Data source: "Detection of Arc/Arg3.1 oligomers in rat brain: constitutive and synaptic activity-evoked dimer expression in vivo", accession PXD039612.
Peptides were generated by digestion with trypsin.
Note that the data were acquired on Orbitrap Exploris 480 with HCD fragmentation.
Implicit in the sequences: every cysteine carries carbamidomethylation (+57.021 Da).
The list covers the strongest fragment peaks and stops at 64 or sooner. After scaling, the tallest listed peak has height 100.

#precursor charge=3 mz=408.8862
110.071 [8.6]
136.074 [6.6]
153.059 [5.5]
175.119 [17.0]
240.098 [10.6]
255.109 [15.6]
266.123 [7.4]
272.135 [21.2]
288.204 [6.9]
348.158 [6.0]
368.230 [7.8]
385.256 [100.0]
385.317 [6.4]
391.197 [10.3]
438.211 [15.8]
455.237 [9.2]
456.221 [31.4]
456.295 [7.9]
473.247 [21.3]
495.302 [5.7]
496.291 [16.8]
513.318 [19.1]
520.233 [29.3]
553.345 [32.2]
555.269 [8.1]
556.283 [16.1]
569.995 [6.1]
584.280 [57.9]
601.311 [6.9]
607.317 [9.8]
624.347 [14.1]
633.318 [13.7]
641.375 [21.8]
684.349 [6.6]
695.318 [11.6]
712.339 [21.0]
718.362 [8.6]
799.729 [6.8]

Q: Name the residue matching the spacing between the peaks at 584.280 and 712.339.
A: Subtraction gives 128.059, which matches the residue mass of glutamine (Q) (128.059).

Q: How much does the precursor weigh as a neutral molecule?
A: 1223.637 Da, which is the difference m/z − 1.00728 multiplied by 3.

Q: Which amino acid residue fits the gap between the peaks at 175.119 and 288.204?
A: A gap of 113.085 fits leucine or isoleucine (L/I), residue mass 113.084.

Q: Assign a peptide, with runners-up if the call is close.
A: DRPSQQQPLR (prob. 99%)

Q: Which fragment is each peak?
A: y1+ = 175.119, b2-NH3+ = 255.109, b2+ = 272.135, y2+ = 288.204, b6-NH3++ = 348.158, y3-NH3+ = 368.230, y3+ = 385.256, b4-H2O+ = 438.211, b4+ = 456.221, y4-H2O+ = 495.302, y4-NH3+ = 496.291, y4+ = 513.318, a5+ = 556.283, b5+ = 584.280, y5-NH3+ = 624.347, y5+ = 641.375, b6-NH3+ = 695.318, b6+ = 712.339

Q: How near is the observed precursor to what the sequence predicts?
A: m/z (calc) = 408.8863; error = -0.3 ppm.

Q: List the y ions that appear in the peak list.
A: y1, y2, y3, y4 and y5.